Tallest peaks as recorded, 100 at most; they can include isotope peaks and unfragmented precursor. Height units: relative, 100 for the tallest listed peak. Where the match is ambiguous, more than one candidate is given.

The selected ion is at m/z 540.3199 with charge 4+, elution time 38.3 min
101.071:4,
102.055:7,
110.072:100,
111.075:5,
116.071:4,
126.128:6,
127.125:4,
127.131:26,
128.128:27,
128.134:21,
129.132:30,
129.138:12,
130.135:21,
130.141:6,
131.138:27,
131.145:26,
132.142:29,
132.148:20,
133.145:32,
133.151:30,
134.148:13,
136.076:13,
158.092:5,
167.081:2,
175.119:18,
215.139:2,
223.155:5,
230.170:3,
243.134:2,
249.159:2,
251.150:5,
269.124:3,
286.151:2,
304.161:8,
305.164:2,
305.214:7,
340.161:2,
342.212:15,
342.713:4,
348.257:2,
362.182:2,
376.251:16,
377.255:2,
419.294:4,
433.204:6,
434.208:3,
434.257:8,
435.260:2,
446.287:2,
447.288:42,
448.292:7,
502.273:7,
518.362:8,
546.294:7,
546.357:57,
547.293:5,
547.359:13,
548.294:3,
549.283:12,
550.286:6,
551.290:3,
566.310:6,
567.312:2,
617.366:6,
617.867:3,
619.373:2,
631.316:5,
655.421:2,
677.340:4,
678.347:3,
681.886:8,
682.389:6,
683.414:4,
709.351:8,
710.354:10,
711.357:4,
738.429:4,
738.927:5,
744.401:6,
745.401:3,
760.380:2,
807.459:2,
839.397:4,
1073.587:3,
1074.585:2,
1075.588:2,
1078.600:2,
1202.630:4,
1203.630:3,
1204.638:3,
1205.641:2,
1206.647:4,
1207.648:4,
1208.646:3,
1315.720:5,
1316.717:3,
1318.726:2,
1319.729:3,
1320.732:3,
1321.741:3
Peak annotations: 175.12 y1, 502.27 y4, 631.32 y5, 744.40 y6, 617.37 y8++, 681.89 y9++, 738.43 y10++, 376.25 b1, 447.29 b2, 546.36 b3, 683.41 b4, 342.21 b4++, 619.37 b12+++, 158.09 y1-NH3, 286.15 y2-NH3, 348.26 a1, 419.29 a2, 518.36 a3, 655.42 a4, 215.14 internal LE-CO, 223.16 internal HL-CO, 243.13 internal LE, 251.15 internal HL, 101.07 imm(Q), 102.06 imm(E), 110.07 imm(H), 305.21 intact tag, 126.13 reporter, 127.13 reporter, 127.13 reporter, 128.13 reporter, 128.13 reporter, 129.13 reporter, 129.14 reporter, 130.14 reporter, 130.14 reporter, 131.14 reporter, 131.15 reporter, 132.14 reporter, 132.15 reporter, 133.15 reporter, 133.15 reporter, 134.15 reporter, 111.08 imm(H) iso1, 342.71 b4++ iso1, 377.26 b1 iso1, 448.29 b2 iso1, 547.36 b3 iso1, 617.87 y8++ iso1, 682.39 y9++ iso1, 738.93 y10++ iso1, 745.40 y6 iso1
Matches:
1) (tmtpro)-AAVHLEGK(tmtpro)IEQAQR (confidence 99%)
PTMs: a TMTpro tag on the N-terminus and a TMTpro tag on K8
Elemental formula: C82[13C]14H162N24[15N]4O27
Error: -0.5 ppm
Intensity explained: 79%
Bond coverage: 11 of 13
From protein: Vinculin (VCL, P18206)
Neutral mass: 2157.250 Da
Stretches of unproven order: G7-K8, Q11-A12

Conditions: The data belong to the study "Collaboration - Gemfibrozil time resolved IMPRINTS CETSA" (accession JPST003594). The sample under study is from Homo sapiens. Recorded for this sample: strain: PC3; fraction: 12. Proteins were subjected to digestion with trypsin. MS/MS on Q Exactive, fragmentation by HCD.